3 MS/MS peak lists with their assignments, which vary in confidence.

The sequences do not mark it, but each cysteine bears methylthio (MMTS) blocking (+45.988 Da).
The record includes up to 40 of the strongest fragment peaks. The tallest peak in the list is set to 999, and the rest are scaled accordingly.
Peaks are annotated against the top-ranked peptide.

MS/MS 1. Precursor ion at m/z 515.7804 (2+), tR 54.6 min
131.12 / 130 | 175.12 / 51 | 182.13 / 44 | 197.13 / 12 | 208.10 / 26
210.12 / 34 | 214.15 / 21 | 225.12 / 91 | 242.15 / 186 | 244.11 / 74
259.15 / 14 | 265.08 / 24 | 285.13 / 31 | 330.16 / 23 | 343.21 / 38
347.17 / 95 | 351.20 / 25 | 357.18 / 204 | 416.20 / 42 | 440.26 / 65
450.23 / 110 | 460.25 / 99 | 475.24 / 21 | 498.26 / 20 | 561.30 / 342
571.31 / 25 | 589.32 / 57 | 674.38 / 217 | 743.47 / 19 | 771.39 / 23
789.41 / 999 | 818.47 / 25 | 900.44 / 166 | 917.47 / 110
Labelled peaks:
175.12 → y1 +R
347.17 → y3 +GD
460.25 → y4 +L
561.30 → y5 +T
674.38 → y6 +L
789.41 → y7 +D
917.47 → y8 +Q
242.15 → b2 +LQ
357.18 → b3 +D
571.31 → b5 +LT
771.39 → y7-H2O
900.44 → y8-NH3
450.23 → y8-H2O²⁺
225.12 → b2-NH3
214.15 → a2
Peptide matches:
- LQDLTLGDR [50%]
- LQDITLGDR [50%]
These differ only by I and L, which have the same mass.

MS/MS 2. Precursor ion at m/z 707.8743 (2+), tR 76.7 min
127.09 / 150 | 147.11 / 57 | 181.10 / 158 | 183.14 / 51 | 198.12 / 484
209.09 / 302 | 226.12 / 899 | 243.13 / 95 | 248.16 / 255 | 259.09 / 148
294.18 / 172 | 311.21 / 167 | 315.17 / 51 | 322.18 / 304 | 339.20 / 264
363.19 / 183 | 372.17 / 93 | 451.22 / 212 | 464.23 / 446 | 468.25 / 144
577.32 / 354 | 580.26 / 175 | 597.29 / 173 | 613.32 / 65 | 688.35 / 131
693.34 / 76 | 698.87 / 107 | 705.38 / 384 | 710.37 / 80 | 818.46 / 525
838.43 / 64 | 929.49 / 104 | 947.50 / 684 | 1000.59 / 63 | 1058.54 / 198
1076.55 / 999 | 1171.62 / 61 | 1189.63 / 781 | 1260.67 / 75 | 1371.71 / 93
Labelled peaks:
147.11 → y1 +K
248.16 → y2 +T
363.19 → y3 +D
464.23 → y4 +T
577.32 → y5 +I
705.38 → y6 +Q
818.46 → y7 +L
947.50 → y8 +E
1076.55 → y9 +E
1189.63 → y10 +L
1260.67 → y11 +A
226.12 → b2 +(+26.02)-QA
339.20 → b3 +L
468.25 → b4 +E
597.29 → b5 +E
710.37 → b6 +L
838.43 → b7 +Q
688.35 → y6-NH3
929.49 → y8-H2O
1058.54 → y9-H2O
1171.62 → y10-H2O
209.09 → b2-NH3
322.18 → b3-NH3
451.22 → b4-NH3
580.26 → b5-NH3
693.34 → b6-NH3
127.09 → a1
198.12 → a2
311.21 → a3
698.87 → precursor-H2O²⁺
243.13 → LE internal
259.09 → EE internal
372.17 → LEE internal
Peptide matches:
- (+26.02)-QALEELQITDTK [75%]

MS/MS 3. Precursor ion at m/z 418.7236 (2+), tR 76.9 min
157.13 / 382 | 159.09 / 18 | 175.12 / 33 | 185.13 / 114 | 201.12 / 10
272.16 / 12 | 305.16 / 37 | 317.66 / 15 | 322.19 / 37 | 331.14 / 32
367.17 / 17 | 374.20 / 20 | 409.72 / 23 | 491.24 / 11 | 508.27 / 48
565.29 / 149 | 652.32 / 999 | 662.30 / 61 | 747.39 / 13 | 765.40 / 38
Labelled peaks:
175.12 → y1 +R
322.19 → y2 +F
508.27 → y3 +W
565.29 → y4 +G
652.32 → y5 +S
765.40 → y6 +L
185.13 → b2 +AL
272.16 → b3 +S
305.16 → y2-NH3
491.24 → y3-NH3
317.66 → y5-H2O²⁺
747.39 → y6-H2O
374.20 → y6-H2O²⁺
157.13 → a2
409.72 → precursor-H2O²⁺
201.12 → LS internal
331.14 → SGW internal
Peptide matches:
- ALSGWFR [50%]
- AISGWFR [50%]
These differ only by I and L, which have the same mass.

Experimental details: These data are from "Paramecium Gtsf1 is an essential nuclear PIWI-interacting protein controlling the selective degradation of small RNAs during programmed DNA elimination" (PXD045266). Sample species: Paramecium triaurelia. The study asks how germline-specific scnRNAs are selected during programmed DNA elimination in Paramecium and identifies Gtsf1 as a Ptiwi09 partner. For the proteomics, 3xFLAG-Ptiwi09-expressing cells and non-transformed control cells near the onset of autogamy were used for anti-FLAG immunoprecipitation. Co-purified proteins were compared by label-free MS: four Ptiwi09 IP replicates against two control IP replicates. Anti-FLAG M2 agarose IP of whole-cell lysates; on-bead TCEP/MMTS reduction-alkylation and trypsin digestion; nano-LC RP-18 (0-35% ACN, 160 min) on an Orbitrap Elite with data-dependent MS/MS; label-free quantification. Recorded for this sample: strain: 51; material: whole cells; time: about 1.5 h before onset of autogamy; extract: anti-FLAG immunoprecipitation. Cleavage enzyme: trypsin. Recorded on LTQ Orbitrap Elite.